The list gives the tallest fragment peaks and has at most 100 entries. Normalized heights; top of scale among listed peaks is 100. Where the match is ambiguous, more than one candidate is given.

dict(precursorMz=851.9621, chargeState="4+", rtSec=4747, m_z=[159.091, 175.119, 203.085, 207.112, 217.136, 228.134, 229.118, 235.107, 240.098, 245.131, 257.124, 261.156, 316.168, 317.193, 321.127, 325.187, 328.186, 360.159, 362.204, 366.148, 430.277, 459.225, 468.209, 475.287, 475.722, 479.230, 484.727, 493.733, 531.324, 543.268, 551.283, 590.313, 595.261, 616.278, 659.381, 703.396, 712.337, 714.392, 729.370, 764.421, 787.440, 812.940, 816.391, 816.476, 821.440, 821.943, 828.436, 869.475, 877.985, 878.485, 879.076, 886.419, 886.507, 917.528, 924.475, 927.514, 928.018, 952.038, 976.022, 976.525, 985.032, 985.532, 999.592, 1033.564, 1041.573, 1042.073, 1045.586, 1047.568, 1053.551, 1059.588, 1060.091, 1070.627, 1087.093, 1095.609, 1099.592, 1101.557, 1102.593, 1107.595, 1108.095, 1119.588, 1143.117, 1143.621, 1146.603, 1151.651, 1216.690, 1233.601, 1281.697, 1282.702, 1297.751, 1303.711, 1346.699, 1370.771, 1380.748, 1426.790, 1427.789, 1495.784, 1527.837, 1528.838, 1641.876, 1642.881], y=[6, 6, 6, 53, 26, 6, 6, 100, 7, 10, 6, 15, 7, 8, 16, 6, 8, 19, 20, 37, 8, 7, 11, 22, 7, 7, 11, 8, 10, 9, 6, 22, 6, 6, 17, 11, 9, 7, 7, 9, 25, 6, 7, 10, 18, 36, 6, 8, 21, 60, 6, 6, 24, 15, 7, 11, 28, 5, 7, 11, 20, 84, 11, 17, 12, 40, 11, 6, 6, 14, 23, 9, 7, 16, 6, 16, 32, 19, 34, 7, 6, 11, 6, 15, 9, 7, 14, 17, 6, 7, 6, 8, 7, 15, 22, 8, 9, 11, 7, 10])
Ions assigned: y1+ +R at 175.12; y3+ +AA at 317.19; y4+ +L at 430.28; y5+ +T at 531.32; y6+ +Q at 659.38; y7+ +Q at 787.44; y8+ +V at 886.51; y9+ +I at 999.59; y10+ +A at 1070.63; y12+ +NL at 1297.75; y17++ at 952.04; y19++ +SQ at 1059.59; y21++ +IA at 1151.65; b2+ +QQ at 257.12; b5+ +LDM at 616.28; b7+ +LS at 816.39; y8-NH3+ at 869.48; b2-NH3+ at 240.10; b4-NH3+ at 468.21; b6-NH3+ at 712.34; y19++ isotope at 1060.09
Best match: QQLDMLSSTVIASQLQNLHNLAIVQQTLAAR (confidence 0.99)
Modifications: none
Elemental formula: C146H250N44O47S
Precursor error: -1.5 ppm
Explained intensity: 16%
Cleavages seen: 16 of 30
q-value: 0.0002
Source protein: Protein cup (cup, Q9VMA3)
Residues: 906-936
Precursor neutral mass: 3403.819 Da
Order not fixed by the main ion series: L3-M5, L6-S7, S8-V10, I11-A12, S13-Q14, L15-H19, N20-L21

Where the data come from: The material is from Drosophila melanogaster. Sample conditions: material: ovary; extract: streptavidin-enriched biotinylated peptides. The peptides come from proteins digested with trypsin. Fragment spectra were generated by HCD and measured on Orbitrap Eclipse.